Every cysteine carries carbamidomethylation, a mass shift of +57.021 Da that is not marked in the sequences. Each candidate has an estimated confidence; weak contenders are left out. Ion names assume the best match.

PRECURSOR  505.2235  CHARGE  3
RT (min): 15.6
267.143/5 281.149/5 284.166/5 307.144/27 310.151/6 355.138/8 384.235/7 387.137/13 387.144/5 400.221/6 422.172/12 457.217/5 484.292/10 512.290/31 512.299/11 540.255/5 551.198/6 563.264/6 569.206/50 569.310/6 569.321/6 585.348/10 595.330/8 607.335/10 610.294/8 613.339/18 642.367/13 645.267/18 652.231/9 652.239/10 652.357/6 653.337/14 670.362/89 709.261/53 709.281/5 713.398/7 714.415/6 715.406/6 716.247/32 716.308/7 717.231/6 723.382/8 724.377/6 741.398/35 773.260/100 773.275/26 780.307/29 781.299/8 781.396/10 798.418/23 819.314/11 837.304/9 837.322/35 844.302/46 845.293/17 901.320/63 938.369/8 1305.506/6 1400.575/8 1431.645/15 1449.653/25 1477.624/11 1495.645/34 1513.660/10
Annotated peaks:
773.26 → y6
670.36 → b6
901.32 → y8
709.26 → y6-64
569.21 → y4
844.30 → y7
741.40 → b7
837.32 → y8-64
716.25 → y5
512.29 → b4
780.31 → y7-64
307.14 → y2
798.42 → b8
613.34 → b5
653.34 → b6-17
642.37 → a6
387.14 → y6(2+)
422.17 → y3
585.35 → a5
1513.66 → prec
652.24 → y5-64
781.40 → b8-17
723.38 → b7-18
1400.58 → y12
355.14 → y6-64(2+)
595.33 → b5-18
938.37 → y9-64
384.24 → b3
652.36 → b6-18
551.20 → y4-18
724.38 → b7-17
Sequence: LRNQTGAGM(+15.99)M(+15.99)DCK
ID confidence: very high
Alternatives: -
Modifications: oxidation on M9 and oxidation on M10
Elemental formula: C57H100N20O22S3
Precursor error: +0.2 ppm
Matched intensity: 71%
Bonds covered: 10 of 12
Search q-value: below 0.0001
Protein match: Elongation factor Ts (tsf, A0A3M7L7Q4)
Residues: 12-24
Taxon: Chryseobacterium nematophagum
Measured neutral mass: 1512.649 Da
Residues the ladder does not order: R2-N3, C12-K13

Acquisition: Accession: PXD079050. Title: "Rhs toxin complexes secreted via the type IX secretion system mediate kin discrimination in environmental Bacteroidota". The origin of the sample is Chryseobacterium nematophagum. Conditions of this sample: material: culture supernatant (secreted proteins); genotype: wild type; time: overnight culture; extract: TCA precipitation. Digestion enzyme: trypsin. What were the spectra measured on? timsTOF HT.